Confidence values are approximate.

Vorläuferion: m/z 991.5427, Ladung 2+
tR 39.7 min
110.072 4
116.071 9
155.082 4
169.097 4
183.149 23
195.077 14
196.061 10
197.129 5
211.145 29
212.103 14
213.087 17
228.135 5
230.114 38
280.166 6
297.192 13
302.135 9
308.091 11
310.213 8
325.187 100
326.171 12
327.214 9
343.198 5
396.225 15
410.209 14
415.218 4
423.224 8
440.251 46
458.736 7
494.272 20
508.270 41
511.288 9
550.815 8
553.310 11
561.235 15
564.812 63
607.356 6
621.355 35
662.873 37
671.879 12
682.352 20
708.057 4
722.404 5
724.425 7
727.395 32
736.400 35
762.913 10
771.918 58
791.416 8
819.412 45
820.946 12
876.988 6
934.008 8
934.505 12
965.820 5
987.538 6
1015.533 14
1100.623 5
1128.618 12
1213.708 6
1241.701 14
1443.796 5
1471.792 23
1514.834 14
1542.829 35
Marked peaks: y3-18 at 325.187; b10(2+) at 564.812; b14(2+) at 771.918; y4 at 440.251; b7 at 819.412; b9(2+) at 508.270; y2 at 230.114; b12-18(2+) at 662.873; b11(2+) at 621.355; b14 at 1542.829; b13(2+) at 736.400; b13-18(2+) at 727.395; PL internal at 211.145; b13 at 1471.792; PL-28 internal at 183.149; b6 at 682.352; y2-17 at 213.087; APLN internal at 396.225; b11 at 1241.701; y2-18 at 212.103; a14 at 1514.834; b9 at 1015.533; b17(2+) iso1 at 934.505; y3-17 at 326.171; b12(2+) at 671.879; b10 at 1128.618; b5 at 553.310; b14-18(2+) at 762.913; y1 at 116.071; y5 at 511.288; b3 at 327.214; TEA internal at 302.135; b17(2+) at 934.008; a7 at 791.416; y4-17 at 423.224; PVL internal at 310.213; b16(2+) at 876.988; a9 at 987.538; a11 at 1213.708; PV internal at 197.129; y3 at 343.198; a13 at 1443.796; a10 at 1100.623; LN internal at 228.135; AP internal at 169.097; imm H at 110.072; LTEA internal at 415.218
Top hit: RVAPEEHPVLLTEAPLNP 99%
PTMs: none
Calculated mass: 1981.0633 Da
Error: +3.8 ppm
Matched intensity: 85%
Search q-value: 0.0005
Precursor neutral mass: 1981.071 Da
Peptide ends: one end was not made by the enzyme
Stretches of unproven order: R1-A3, P4-E5, P8-V9

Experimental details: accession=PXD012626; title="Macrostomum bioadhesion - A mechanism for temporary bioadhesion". The origin of the sample is Macrostomum lignano. Footprint, tail tissue or PNA pull-down proteins reduced (DTT), alkylated (iodoacetamide), digested with trypsin, chymotrypsin, V8, LysC or LysN, ZipTip C18 cleanup; nano-HPLC C18 column coupled to Q Exactive. Sample details: strain: DV1; material: tail tissue; extract: deglycosylated. Digestion enzyme: Lys-N. Mass spectrometer: Q Exactive. Fragmentation method: HCD.